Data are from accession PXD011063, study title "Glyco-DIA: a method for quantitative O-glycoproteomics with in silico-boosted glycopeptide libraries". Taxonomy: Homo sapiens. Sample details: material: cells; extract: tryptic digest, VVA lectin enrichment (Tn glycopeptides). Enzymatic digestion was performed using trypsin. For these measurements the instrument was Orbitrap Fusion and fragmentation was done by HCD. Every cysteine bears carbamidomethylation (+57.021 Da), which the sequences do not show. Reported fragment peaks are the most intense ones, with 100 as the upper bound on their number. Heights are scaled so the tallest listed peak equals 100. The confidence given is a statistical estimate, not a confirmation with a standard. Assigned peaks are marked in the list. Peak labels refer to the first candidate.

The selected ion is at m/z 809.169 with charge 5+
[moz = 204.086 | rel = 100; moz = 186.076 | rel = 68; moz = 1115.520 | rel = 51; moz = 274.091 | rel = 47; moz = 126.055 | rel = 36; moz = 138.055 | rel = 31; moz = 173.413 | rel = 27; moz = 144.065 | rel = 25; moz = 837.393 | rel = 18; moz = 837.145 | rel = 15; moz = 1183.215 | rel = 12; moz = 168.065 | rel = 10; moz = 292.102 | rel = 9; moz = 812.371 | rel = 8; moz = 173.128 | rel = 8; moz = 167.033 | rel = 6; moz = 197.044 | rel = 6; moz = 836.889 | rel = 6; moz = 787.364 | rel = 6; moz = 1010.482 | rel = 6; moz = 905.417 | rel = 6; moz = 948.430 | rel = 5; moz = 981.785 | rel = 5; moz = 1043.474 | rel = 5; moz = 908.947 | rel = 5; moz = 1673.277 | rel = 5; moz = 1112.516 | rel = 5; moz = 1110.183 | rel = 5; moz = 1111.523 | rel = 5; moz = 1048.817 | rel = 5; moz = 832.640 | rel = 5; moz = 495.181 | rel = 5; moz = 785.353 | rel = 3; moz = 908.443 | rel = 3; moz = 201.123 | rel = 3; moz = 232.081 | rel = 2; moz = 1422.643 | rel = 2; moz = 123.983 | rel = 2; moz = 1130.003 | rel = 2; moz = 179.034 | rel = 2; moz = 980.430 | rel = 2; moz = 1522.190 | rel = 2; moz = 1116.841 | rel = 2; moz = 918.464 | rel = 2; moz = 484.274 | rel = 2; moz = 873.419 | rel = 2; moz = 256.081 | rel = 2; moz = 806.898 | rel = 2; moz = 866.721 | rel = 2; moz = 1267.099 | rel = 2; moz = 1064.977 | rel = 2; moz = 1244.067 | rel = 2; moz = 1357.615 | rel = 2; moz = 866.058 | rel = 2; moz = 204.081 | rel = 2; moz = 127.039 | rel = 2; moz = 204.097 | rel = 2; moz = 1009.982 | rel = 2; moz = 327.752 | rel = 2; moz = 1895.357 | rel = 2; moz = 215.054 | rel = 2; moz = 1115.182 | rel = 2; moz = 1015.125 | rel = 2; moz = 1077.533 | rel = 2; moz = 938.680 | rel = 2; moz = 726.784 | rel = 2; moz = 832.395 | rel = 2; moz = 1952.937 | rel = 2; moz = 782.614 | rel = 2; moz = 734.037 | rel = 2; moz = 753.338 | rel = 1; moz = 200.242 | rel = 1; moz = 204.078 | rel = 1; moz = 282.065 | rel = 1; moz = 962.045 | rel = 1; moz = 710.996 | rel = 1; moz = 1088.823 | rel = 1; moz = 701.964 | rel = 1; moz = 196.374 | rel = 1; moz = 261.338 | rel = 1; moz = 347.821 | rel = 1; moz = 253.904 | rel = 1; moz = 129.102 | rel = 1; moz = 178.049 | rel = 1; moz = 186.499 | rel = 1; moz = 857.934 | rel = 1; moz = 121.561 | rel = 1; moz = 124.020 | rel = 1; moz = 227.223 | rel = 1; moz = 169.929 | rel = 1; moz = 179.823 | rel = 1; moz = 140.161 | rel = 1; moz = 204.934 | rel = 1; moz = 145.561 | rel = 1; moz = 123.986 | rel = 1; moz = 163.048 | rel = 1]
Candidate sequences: unidentified
Neutral mass: 4040.809 Da